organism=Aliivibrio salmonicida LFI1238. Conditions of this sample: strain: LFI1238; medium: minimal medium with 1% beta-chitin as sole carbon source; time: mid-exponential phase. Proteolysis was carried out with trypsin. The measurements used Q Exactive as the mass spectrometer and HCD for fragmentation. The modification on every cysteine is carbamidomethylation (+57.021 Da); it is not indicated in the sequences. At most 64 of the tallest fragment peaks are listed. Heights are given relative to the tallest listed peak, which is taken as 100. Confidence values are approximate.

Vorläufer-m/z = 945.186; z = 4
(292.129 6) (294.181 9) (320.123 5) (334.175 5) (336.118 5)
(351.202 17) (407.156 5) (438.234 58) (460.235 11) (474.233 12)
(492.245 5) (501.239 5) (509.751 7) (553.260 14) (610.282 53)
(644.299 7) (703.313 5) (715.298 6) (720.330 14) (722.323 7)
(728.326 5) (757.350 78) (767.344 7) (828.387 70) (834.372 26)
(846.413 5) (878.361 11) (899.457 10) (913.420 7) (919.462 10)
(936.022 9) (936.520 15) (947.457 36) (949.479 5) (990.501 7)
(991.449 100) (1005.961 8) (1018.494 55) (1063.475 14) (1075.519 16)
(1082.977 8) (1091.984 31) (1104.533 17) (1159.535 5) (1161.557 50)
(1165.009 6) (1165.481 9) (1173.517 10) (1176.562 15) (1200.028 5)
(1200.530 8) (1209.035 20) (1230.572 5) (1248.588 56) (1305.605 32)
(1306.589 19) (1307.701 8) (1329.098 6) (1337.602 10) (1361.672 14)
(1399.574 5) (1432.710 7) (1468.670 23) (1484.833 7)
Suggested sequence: FADRTENLAGTEYKDNGQDGYALSGIYAFGDSGFK
Certainty: 99%
Competing matches: none found
Modifications: none
Chemical formula: C167H241N43O58
Monoisotopic mass: 3776.7231 Da
Matched intensity: 87%
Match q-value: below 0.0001
From protein: Major outer membrane protein OmpU (ompU, B6END2)
Protein positions: 166-200
Protein's organism: Aliivibrio salmonicida
Residues the ladder does not order: F1-E6, K14-N16, G17-Q18, F34-K35
Fragment annotation: 294.181 = y2, 351.202 = y3, 438.234 = y4, 553.260 = y5, 610.282 = y6, 757.350 = y7, 828.387 = y8, 991.449 = y9, 1104.533 = y10, 1161.557 = y11, 1248.588 = y12, 1361.672 = y13, 1432.710 = y14, 720.330 = b6, 834.372 = b7, 947.457 = b8, 474.233 = b8++, 1018.494 = b9, 509.751 = b9++, 1075.519 = b10, 1176.562 = b11, 1305.605 = b12, 1468.670 = b13, 913.420 = b16++, 1005.961 = b18++, 1063.475 = b19++, 1091.984 = b20++, 728.326 = b20+++, 1173.517 = b21++, 1209.035 = b22++, 1337.602 = b25++, 334.175 = y3-NH3, 1230.572 = y12-H2O, 501.239 = b9-NH3++, 1159.535 = b11-NH3, 644.299 = b12-H2O++, 1082.977 = b20-H2O++, 1165.009 = b21-NH3++, 1200.028 = b22-H2O++, 1200.530 = b22-NH3++, 1329.098 = b25-NH3++, 919.462 = a8, 990.501 = a9, 292.129 = int(GYA), 320.123 = int(FGD), 336.118 = int(DGY), 407.156 = int(DGYA)